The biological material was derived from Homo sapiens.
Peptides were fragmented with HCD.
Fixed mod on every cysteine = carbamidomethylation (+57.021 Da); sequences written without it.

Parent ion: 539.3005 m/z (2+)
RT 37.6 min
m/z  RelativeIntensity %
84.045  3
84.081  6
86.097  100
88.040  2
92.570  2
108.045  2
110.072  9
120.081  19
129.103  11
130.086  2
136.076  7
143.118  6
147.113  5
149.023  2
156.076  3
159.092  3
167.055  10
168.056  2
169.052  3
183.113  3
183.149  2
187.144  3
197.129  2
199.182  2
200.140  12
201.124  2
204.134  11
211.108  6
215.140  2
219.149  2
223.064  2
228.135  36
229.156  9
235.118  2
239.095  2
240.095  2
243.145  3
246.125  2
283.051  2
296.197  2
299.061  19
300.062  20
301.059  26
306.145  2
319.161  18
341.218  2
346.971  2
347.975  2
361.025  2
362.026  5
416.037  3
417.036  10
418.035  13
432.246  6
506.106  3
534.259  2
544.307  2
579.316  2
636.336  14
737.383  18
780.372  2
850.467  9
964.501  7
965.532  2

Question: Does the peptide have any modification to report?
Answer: Yes. What should be reported: deamidation on N8.

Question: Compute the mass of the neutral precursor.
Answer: Subtract 1.00728 from the m/z and multiply the result by 2: 1076.586 Da.

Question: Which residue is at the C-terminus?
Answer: K, that is, lysine.

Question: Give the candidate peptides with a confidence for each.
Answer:
1. INLTGFLN(+0.98)GK (99%)

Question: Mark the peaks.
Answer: 84.081 = immonium K-NH3, 86.097 = immonium L/I, 120.081 = immonium F, 129.103 = y(1)-H2O, 130.086 = y(1)-NH3, 147.113 = y(1), 187.144 = internal-LT-CO, 197.129 = internal-LT-H2O, 200.140 = a(2), 204.134 = y(2), 211.108 = b(2)-NH3, 215.140 = internal-LT, 228.135 = b(2), 306.145 = internal-TGF, 319.161 = y(3), 341.218 = b(3), 432.246 = y(4), 579.316 = y(5), 636.336 = y(6), 737.383 = y(7), 850.467 = y(8)

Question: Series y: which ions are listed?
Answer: y1, y2, y3, y4, y5, y6, y7 and y8.

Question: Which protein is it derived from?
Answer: Serine/arginine repetitive matrix protein 1 (SRRM1, Q8IYB3), residues 87 to 96.

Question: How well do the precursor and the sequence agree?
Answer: m/z calculated: 539.3006. Resulting error: -0.2 ppm.

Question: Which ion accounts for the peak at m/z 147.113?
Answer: Ion: y(1). m/z: 147.113. Corresponds to the last residue (K), charge 1+.